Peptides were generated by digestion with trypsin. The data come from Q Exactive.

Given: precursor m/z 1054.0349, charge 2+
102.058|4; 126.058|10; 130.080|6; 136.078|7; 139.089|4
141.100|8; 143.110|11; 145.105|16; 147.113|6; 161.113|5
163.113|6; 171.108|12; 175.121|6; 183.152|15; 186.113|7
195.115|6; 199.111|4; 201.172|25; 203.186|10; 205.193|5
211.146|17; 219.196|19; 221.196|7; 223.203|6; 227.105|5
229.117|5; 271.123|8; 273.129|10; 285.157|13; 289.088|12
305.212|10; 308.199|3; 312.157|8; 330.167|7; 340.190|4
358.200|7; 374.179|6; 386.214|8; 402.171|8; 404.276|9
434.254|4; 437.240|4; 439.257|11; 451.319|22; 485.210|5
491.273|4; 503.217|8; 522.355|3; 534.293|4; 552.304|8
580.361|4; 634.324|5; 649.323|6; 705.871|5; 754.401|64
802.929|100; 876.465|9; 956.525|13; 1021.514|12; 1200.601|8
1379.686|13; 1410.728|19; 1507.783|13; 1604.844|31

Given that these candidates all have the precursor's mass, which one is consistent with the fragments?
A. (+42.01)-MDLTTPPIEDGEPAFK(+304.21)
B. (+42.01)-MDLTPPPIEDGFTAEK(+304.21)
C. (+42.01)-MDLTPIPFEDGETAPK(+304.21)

(B)

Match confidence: almost certain
Fragment ions: 195.12 int(PP); 229.12 int(DL); 289.09 b2; 305.21 cleaved tag; 308.20 int(PPI); 312.16 int(DLT-H2O); 330.17 int(DLT); 374.18 a3; 402.17 b3; 437.24 int(PPIE); 451.32 y1; 485.21 b4-H2O; 503.22 b4; 534.29 int(PPPIE); 580.36 y2; 649.32 int(PPPIED); 705.87 y10^2; 754.40 y11^2; 802.93 y12^2; 956.53 y6; 1200.60 y8; 1410.73 y10; 1507.78 y11; 1604.84 y12